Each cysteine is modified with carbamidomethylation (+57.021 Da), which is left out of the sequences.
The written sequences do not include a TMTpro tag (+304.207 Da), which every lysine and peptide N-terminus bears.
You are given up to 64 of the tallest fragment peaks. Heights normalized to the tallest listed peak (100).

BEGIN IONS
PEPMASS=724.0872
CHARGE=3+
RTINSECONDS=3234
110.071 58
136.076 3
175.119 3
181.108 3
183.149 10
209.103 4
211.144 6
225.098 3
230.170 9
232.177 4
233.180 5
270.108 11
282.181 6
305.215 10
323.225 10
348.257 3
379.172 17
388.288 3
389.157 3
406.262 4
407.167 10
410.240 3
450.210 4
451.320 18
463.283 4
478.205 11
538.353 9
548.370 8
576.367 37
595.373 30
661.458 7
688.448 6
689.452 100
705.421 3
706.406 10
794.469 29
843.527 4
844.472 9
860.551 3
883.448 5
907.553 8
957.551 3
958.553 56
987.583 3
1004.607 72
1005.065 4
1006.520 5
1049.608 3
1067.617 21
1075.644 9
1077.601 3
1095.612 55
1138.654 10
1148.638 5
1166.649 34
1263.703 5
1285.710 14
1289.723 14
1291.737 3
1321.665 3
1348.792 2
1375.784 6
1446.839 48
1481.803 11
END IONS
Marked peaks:
- 110.071: imm(H)
- 181.108: internal HA-CO
- 183.149: internal IP-CO
- 209.103: internal HA
- 211.144: internal IP
- 270.108: internal PGD
- 282.181: internal APL
- 305.215: cleaved tag
- 406.262: b1
- 407.167: internal PGDH
- 410.240: internal PLAQ
- 451.320: y1
- 463.283: b2
- 478.205: internal PGDHA
- 538.353: y2
- 548.370: a3
- 576.367: b3
- 595.373: y3
- 661.458: a4
- 689.452: b4
- 705.421: y4-H2O
- 706.406: y4-NH3
- 794.469: y5
- 843.527: b6
- 907.553: y6
- 958.553: b7
- 987.583: y7-NH3
- 1004.607: y7
- 1067.617: a8
- 1075.644: y8
- 1077.601: b8-H2O
- 1095.612: b8
- 1138.654: a9
- 1148.638: b9-H2O
- 1166.649: b9
- 1263.703: b10
- 1481.803: y12
Call: TGLIPGDHAPLAQGSK
Probability: 99%
Could also be: none close
Elemental formula: C84[13C]14H162N22[15N]4O28
Calculated mass: 2169.2403 Da
Share of listed intensity explained: 78%
Bond coverage: 13 of 15
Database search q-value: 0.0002
Precursor neutral mass: 2169.240 Da
Stretches of unproven order: P5-G6, A12-Q13

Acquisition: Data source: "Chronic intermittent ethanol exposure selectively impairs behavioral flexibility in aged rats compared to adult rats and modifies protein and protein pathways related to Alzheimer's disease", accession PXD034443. Sample from Rattus norvegicus. Sample conditions: material: hippocampus; time: aged (70 weeks old at start); tmt mix: ethanol gavage and water gavage rats; fraction: 8. The digesting enzyme was trypsin. The data come from Q Exactive HF.